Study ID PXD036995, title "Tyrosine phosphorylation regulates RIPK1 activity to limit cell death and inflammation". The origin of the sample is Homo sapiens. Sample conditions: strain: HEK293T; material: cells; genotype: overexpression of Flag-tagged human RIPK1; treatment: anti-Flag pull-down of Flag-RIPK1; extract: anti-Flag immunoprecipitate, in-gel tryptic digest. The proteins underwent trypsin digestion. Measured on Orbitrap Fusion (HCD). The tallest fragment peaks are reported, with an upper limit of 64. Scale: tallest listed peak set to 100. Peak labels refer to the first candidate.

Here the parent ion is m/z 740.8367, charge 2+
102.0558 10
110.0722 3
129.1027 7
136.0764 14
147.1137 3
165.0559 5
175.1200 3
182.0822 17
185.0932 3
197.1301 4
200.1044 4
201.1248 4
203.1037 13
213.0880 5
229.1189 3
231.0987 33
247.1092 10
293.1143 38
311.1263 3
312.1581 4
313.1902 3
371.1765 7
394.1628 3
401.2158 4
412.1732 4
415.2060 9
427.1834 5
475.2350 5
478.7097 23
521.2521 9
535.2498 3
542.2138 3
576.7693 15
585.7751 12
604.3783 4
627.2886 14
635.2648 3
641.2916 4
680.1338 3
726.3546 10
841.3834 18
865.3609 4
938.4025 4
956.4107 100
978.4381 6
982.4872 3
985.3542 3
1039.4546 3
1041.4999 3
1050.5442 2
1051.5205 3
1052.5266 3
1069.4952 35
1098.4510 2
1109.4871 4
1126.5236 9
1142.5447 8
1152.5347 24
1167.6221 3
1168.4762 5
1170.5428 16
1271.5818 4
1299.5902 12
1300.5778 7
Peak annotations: {"182.0822": "y1 +Y", "311.1263": "y2 +E", "412.1732": "y3 +T", "415.2060": "b4", "627.2886": "b6 +PD", "726.3546": "b7 +V", "841.3834": "b8 +D", "956.4107": "b9 +D", "478.7097": "b9(2+)", "1069.4952": "b10 +I", "535.2498": "b10(2+)", "1170.5428": "b11 +T", "585.7751": "b11(2+)", "1299.5902": "b12 +E", "293.1143": "y2-H2O", "394.1628": "y3-H2O", "938.4025": "b9-H2O", "1152.5347": "b11-H2O", "576.7693": "b11-H2O(2+)", "641.2916": "b12-H2O(2+)", "1041.4999": "a10", "1142.5447": "a11", "185.0932": "int(PD-CO)", "201.1248": "int(DI-CO)", "203.1037": "int(TE-CO)", "213.0880": "int(PD)", "229.1189": "int(DI)", "231.0987": "int(TE)", "312.1581": "int(PDV)", "427.1834": "int(PDVD)", "542.2138": "int(PDVDD)", "102.0558": "imm. E", "136.0764": "imm. Y"}
Top candidate: SGNRPDVDDITEY
Confidence in the match: very strong, 99%
Calculated mass: 1479.6478 Da
Precursor mass error: +7.5 ppm
Bond coverage: 8 of 12
Taxon: Homo sapiens
Specificity: one end was not made by the enzyme